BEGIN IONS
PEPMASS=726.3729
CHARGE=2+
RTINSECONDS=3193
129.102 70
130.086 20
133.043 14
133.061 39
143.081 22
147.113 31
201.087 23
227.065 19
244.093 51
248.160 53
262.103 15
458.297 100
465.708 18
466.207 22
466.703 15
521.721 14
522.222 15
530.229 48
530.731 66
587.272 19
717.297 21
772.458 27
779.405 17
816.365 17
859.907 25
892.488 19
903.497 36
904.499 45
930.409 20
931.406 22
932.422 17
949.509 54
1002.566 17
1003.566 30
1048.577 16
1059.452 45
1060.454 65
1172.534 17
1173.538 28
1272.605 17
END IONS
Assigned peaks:
133.061 y1
244.093 y2-H2O
262.103 y2
779.405 b7
892.488 b8
949.509 b9
1048.577 b10
Best match: LEHTIANLGVAAEN - probable, 85%
Theoretical neutral mass: 1450.7416 Da | Precursor mass error: -7.1 ppm | Matched intensity: 17% | Precursor neutral mass: 1450.731 Da | Stretches of unproven order: L1-N7

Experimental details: The sample was obtained from Fervidobacterium pennivorans DSM 9078. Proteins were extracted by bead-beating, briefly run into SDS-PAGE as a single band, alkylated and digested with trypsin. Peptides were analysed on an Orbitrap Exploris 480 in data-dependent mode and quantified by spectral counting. Sample conditions: strain: DSM 9078; genome: CP003260. For digestion, trypsin was used. MS instrument: Orbitrap Exploris 480.